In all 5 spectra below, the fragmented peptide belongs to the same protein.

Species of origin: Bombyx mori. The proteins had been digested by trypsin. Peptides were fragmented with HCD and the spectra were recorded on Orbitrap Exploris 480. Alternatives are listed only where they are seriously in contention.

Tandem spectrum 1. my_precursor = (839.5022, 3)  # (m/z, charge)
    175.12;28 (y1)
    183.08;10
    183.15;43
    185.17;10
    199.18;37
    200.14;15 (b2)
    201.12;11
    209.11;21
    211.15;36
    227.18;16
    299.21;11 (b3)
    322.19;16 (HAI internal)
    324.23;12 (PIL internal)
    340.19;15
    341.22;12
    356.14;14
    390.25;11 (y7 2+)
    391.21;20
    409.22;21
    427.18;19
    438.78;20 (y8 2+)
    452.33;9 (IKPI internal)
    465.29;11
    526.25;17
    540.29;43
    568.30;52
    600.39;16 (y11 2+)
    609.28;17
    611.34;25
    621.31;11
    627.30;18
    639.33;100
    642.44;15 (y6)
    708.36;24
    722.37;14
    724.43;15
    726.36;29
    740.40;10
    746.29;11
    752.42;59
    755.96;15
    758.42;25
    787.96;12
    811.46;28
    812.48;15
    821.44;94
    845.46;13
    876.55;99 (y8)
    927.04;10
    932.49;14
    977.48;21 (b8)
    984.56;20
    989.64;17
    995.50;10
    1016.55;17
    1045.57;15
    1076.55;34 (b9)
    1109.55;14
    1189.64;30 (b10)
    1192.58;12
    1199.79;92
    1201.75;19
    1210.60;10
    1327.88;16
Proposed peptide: KAVLEC(+57.02)FEVIKPILPHAIALVR, almost certain

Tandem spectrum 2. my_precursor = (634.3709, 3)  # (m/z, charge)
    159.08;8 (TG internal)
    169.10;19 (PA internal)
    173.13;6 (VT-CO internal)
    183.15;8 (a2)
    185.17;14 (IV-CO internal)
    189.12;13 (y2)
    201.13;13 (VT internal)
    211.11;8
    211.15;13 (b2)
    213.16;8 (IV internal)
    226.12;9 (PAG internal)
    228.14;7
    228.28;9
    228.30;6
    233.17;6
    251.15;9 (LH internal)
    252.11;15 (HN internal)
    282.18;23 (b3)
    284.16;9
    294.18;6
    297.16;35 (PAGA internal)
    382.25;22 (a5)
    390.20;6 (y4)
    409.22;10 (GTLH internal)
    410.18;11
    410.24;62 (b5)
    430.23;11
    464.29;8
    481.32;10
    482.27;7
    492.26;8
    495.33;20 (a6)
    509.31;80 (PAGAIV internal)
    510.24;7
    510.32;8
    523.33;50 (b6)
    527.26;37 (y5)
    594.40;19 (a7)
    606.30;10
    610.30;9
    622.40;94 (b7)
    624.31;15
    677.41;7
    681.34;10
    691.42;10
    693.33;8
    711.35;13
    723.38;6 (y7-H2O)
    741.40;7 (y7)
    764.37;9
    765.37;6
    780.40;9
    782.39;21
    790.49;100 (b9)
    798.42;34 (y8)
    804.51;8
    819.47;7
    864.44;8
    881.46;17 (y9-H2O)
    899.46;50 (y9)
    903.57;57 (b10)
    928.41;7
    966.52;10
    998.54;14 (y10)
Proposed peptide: LPAGAIVPALVTGTLHNSAV, almost certain

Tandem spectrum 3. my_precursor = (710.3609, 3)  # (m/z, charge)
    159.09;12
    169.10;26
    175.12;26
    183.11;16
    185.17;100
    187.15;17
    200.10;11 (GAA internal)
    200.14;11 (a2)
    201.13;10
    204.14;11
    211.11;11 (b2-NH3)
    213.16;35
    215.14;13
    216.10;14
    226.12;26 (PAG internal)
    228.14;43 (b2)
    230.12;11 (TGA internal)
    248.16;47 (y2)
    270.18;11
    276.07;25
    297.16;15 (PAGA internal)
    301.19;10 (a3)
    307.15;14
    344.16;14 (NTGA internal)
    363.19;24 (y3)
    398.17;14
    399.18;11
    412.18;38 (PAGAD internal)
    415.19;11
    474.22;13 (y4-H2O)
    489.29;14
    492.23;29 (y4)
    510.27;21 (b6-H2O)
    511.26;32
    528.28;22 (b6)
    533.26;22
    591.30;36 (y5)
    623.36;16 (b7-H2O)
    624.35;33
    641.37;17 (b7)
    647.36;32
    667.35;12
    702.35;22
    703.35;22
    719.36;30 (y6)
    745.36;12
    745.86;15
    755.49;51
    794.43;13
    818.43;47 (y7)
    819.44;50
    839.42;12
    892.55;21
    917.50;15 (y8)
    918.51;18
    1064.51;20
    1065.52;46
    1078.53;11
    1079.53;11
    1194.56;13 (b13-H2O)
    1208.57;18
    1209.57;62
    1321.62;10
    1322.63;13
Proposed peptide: INTGAALPAGADC(+57.02)VVQVEDTK, almost certain

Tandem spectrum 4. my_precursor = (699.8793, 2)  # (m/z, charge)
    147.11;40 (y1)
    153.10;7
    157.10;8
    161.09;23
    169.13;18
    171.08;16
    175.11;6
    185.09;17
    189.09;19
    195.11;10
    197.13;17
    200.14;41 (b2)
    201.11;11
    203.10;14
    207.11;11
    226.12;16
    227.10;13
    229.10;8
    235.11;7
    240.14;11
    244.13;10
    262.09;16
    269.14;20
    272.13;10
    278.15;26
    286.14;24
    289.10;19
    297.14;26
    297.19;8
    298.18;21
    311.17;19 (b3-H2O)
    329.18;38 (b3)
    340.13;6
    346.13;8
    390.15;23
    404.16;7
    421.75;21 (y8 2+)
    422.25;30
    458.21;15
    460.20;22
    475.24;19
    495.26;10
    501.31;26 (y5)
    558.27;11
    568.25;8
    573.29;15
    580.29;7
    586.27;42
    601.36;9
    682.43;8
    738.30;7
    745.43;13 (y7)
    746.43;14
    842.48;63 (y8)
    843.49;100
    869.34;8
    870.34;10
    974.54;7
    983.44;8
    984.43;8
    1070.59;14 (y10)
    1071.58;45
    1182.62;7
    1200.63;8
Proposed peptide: AKEPMPPFPASVK, almost certain

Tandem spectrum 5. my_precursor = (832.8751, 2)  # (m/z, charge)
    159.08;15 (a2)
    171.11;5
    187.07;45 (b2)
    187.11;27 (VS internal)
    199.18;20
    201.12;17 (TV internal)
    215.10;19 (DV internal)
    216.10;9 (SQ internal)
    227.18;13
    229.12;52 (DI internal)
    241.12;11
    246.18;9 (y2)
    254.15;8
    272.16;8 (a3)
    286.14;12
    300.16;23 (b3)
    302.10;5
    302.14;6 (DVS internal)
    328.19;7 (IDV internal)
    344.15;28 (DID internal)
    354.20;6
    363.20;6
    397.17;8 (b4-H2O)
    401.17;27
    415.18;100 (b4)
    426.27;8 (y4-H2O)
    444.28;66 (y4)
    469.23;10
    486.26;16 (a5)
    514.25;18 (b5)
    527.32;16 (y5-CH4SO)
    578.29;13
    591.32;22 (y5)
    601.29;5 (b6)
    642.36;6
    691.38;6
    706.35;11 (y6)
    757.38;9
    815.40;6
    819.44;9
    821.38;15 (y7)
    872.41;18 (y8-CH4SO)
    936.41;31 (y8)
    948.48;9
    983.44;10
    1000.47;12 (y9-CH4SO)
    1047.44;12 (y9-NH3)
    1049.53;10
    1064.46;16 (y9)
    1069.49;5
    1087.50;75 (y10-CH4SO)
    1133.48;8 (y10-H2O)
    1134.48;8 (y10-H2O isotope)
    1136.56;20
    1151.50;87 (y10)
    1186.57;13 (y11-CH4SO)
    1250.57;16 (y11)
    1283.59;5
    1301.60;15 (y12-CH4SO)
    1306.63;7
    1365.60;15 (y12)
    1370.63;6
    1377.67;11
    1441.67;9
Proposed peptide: ADIDVSQDDDM(+15.99)PTVK, almost certain

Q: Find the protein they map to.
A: Gephyrin (BmGphn, A0A2Z6BY24).

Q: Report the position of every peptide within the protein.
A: KAVLECFEVIKPILPHAIALVR (134-155), AKEPMPPFPASVK (236-248), INTGAALPAGADCVVQVEDTK (286-306), ADIDVSQDDDMPTVK (551-565), LPAGAIVPALVTGTLHNSAV (597-616).

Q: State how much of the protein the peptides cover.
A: A total of 91 of 616 residues (15%).